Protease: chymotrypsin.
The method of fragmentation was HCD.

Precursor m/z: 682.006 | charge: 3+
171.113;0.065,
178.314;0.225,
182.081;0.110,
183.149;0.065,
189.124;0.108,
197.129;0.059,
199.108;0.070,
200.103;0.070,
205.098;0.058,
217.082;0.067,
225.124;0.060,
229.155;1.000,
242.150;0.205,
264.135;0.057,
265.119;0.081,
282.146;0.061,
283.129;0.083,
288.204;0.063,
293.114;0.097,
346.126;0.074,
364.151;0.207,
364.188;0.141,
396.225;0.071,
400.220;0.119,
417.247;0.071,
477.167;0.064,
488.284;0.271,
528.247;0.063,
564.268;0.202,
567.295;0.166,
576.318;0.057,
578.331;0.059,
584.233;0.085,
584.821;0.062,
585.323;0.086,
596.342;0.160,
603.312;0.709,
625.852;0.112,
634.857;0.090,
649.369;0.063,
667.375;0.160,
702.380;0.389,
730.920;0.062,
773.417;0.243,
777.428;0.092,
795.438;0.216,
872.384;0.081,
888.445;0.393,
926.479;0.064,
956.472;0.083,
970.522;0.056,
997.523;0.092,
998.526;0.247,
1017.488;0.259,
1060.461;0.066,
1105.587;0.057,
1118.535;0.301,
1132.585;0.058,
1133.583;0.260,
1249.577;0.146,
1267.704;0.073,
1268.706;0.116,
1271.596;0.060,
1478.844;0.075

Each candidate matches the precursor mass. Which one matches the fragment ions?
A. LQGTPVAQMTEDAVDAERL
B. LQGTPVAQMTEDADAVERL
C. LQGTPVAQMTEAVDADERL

The answer is A.

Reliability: 0.99
Interpreted peaks: 171.113 = internal VA, 197.129 = internal PV, 199.108 = internal TP, 200.103 = internal AQ, 225.124 = b2-NH3, 242.150 = b2, 282.146 = b3-NH3, 288.204 = y2, 346.126 = internal TED, 396.225 = internal PVAQ, 400.220 = b4, 417.247 = y3, 477.167 = internal MTED, 488.284 = y4, 578.331 = b6-H2O, 596.342 = b6, 603.312 = y5, 649.369 = b7-H2O, 667.375 = b7, 702.380 = y6, 773.417 = y7, 777.428 = b8-H2O, 795.438 = b8, 888.445 = y8, 926.479 = b9, 1017.488 = y9, 1118.535 = y10, 1249.577 = y11, 1271.596 = b12